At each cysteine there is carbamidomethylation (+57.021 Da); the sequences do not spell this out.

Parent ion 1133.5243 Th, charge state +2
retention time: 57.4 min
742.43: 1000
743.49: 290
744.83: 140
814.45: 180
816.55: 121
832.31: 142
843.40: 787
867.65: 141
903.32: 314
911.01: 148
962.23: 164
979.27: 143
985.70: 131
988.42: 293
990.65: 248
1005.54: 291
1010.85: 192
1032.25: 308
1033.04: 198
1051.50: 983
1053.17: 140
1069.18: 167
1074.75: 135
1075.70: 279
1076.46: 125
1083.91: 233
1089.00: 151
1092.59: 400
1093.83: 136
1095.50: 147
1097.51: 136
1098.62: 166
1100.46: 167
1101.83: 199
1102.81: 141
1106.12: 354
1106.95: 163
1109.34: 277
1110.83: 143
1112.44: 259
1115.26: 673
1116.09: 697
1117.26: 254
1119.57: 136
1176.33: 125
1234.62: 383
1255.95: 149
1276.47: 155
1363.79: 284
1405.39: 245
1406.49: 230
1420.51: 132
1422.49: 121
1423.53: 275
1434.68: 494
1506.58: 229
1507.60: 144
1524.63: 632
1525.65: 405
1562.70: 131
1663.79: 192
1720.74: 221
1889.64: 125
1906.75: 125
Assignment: SDEAAETQAEDEFTPVSVVNK (confidence 99%)
Modified residues: none; Elemental formula: C95H148N24O40; Mass error: +2.5 ppm; Bonds covered: 11 of 20; Measured neutral mass: 2265.034 Da
Identified fragments: 742.43 = y7; 743.49 = y7 M+1; 832.31 = b8; 843.40 = y8; 903.32 = b9; 990.65 = y9; 1032.25 = b10 or y19++; 1119.57 = y10; 1234.62 = y11; 1276.47 = b12; 1363.79 = y12; 1423.53 = b13; 1434.68 = y13; 1506.58 = b14-H2O; 1524.63 = b14; 1525.65 = b14 M+1; 1562.70 = y14; 1663.79 = y15; 1720.74 = b16; 1906.75 = b18

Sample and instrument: The digesting enzyme was trypsin. Fragmented using CID. Fragment m/z values are accurate only to about 0.5.